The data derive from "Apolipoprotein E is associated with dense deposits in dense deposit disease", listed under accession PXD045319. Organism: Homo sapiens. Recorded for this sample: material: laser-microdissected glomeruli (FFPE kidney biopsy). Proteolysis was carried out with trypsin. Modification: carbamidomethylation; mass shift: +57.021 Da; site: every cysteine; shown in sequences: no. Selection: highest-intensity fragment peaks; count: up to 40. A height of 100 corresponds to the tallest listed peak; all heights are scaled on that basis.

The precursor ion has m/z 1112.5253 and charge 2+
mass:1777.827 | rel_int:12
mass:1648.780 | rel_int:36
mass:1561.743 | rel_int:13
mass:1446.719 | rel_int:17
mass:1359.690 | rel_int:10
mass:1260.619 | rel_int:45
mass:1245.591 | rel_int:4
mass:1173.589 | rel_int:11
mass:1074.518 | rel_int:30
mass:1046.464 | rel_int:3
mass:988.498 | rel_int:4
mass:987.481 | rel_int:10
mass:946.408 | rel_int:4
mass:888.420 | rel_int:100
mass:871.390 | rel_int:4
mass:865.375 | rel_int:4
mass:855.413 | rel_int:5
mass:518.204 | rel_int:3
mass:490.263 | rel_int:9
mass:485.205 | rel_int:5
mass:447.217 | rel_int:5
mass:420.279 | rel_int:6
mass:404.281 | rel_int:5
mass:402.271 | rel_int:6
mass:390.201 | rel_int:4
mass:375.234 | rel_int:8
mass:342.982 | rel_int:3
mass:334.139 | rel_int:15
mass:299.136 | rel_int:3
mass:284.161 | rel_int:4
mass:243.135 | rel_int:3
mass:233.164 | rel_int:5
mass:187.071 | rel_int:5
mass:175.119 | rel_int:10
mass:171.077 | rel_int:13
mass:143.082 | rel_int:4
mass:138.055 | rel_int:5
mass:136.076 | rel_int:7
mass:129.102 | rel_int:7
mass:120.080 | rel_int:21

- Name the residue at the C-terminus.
  Residue: arginine (R).

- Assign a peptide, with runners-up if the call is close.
    GEFLESDSVSVSVPWDDSLR: 0.99

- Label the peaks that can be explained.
  120.08 [imm F] | 175.12 [y1+] | 187.07 [b2+] | 243.14 [int. LE] | 284.16 [int. SVP] | 334.14 [b3+] | 375.23 [y3+] | 390.20 [int. EFL] | 447.22 [b4+] | 490.26 [y4+] | 871.39 [y7-NH3+] | 888.42 [y7+] | 946.41 [b9-H2O+] | 987.48 [y8+] | 1074.52 [y9+] | 1173.59 [y10+] | 1260.62 [y11+] | 1359.69 [y12+] | 1446.72 [y13+] | 1561.74 [y14+] | 1648.78 [y15+] | 1777.83 [y16+]

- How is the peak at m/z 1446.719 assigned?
  m/z 1446.719 is identified as y13+, representing the last 13 residues (SVSVSVPWDDSLR), charge 1+.

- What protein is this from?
  Nestin (NES, P48681), residues 1455 to 1474.

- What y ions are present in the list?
  y1, y3, y4, y7, y8, y9, y10, y11, y12, y13, y14, y15 and y16.

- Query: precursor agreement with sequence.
  m/z calculated: 1112.5239. Resulting error: +1.3 ppm.